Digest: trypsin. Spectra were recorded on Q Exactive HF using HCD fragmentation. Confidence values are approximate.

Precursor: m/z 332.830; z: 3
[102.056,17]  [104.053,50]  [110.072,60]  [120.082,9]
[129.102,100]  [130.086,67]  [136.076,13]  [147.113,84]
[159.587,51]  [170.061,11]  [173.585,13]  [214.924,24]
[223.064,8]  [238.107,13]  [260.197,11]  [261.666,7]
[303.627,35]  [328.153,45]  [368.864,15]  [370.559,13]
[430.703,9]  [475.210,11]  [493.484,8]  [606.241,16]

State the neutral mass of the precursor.
(m/z − 1.00728) × 3 = 995.468 Da.

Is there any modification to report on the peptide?
No, there is none to report.

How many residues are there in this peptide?
8 residues in total.

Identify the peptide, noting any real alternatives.
HAHEMMLK
Match probability: 99%

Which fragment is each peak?
147.11 y1; 260.20 y2; 173.59 b3^2; 475.21 b4; 238.11 b4^2; 606.24 b5; 303.63 b5^2; 129.10 y1-H2O; 130.09 y1-NH3; 328.15 b3-H2O; 102.06 Imm-E; 104.05 Imm-M; 110.07 Imm-H

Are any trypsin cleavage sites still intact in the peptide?
No missed sites.

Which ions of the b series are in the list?
b3, b4 and b5.

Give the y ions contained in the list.
y1 and y2.

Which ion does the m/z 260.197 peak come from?
Assignment for m/z 260.197: y2, i.e. the last 2 residues (LK), charge 1+.